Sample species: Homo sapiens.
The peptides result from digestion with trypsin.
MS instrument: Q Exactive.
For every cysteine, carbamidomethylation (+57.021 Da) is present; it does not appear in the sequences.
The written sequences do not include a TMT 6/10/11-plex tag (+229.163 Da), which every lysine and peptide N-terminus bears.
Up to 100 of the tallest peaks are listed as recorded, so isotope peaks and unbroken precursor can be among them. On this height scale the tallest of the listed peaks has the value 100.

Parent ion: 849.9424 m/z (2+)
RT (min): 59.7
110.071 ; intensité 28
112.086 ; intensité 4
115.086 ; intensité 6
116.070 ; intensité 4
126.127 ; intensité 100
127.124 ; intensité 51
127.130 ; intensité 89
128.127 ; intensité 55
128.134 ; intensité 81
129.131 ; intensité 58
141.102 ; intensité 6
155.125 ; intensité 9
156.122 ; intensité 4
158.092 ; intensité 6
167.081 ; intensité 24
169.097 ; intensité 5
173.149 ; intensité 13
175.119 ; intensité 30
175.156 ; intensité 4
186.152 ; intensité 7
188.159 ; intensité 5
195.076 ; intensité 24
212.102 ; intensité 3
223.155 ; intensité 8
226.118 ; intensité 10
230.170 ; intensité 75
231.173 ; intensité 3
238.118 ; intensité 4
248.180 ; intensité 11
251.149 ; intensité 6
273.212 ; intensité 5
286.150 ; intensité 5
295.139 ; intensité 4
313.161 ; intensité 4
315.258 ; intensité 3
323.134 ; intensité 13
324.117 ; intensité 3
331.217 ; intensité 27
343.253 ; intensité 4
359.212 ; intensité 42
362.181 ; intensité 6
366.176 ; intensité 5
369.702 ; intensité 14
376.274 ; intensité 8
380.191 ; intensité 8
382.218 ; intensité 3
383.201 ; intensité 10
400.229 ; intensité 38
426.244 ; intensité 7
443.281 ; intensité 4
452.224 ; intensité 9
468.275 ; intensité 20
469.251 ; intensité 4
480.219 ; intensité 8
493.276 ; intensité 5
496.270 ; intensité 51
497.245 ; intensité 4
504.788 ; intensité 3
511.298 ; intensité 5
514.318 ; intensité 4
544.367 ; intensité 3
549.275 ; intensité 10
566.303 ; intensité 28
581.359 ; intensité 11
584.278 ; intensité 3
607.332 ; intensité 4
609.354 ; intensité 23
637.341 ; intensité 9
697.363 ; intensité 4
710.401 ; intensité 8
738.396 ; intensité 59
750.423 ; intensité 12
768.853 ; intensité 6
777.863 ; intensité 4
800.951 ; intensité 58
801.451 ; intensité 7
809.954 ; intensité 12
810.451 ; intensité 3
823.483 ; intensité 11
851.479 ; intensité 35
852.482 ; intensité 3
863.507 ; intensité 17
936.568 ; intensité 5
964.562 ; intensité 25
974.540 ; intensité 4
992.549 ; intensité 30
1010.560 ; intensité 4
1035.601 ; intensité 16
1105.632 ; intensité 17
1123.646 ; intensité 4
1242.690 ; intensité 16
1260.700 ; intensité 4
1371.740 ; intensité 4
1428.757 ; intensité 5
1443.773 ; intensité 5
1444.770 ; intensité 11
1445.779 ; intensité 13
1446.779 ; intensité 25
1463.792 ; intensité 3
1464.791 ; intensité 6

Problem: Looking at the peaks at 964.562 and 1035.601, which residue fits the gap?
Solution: The step is 71.039; alanine (A) has residue mass 71.037 and matches it.

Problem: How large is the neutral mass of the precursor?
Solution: The calculation (m/z − 1.00728) × 2 returns 1697.870 Da.

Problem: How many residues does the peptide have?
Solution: It has 12 residues.

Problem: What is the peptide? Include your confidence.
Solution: EHIEIIAPS[+79.9663]PQR
Estimated probability: 99%

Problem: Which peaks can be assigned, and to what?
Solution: 110.071 immonium H | 112.086 immonium R-NH3 | 126.127 tag reporter | 127.124 tag reporter | 127.130 tag reporter | 128.127 tag reporter | 128.134 tag reporter | 129.131 tag reporter | 141.102 internal AP-CO | 158.092 y1-NH3 | 169.097 internal AP | 175.119 y1 | 223.155 internal HI-CO | 226.118 internal PQ | 230.170 tag ion | 231.173 tag ion 13C | 251.149 internal HI | 286.150 y2-NH3 | 331.217 a1 | 359.212 b1 | 362.181 internal HIE-H2O | 380.191 internal HIE | 382.218 y3-H2O | 383.201 y3-NH3 | 400.229 y3 | 468.275 a2 | 469.251 y4-H3PO4 | 493.276 internal HIEI | 496.270 b2 | 566.303 y5-H3PO4 | 581.359 a3 | 609.354 b3 | 637.341 y6-H3PO4 | 710.401 a4 | 738.396 b4 | 750.423 y7-H3PO4 | 800.951 parent-H3PO4^2+ | 801.451 parent-H3PO4^2+ 13C | 863.507 y8-H3PO4 | 936.568 a6 | 964.562 b6 | 992.549 y9-H3PO4 | 1035.601 b7 | 1105.632 y10-H3PO4 | 1242.690 y11-H3PO4